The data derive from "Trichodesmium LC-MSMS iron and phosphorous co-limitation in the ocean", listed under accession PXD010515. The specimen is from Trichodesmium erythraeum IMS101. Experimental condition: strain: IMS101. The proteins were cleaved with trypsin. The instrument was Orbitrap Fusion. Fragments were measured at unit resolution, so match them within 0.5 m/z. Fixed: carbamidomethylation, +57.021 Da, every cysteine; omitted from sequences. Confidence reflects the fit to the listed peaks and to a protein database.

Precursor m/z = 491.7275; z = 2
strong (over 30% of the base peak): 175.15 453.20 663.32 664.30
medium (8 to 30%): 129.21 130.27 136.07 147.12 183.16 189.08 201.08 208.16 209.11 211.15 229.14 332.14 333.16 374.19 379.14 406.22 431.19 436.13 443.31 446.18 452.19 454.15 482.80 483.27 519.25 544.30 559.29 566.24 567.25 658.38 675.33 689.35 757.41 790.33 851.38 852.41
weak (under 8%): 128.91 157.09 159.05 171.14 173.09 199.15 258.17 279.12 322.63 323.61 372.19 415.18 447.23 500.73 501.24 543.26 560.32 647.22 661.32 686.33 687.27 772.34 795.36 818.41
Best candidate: MGMPIYDR (99%)
Error: -0.8 ppm; Backbone bonds with an ion: 6 of 7; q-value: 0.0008; From protein: Nitrogenase iron-molybdenum cofactor biosynthesis protein NifE (nifEN, Q9KJL7); Species: Trichodesmium erythraeum; Observed mass: 981.440 Da
Assigned peaks:
y(1) 175.15
y(3) 453.20
y(4) 566.24
y(5) 663.32
y(5)++ 332.14
y(7) 851.38
b(2) 189.08
y(1)-H2O 157.09
y(3)-NH3 436.13
b(2)-H2O 171.14
b(6)-H2O 675.33
b(7)-H2O 790.33
p-H2O++ 482.80
Imm-Y 136.07
y(3) 13C 454.15
y(4) 13C 567.25
y(5) 13C 664.30
y(7) 13C 852.41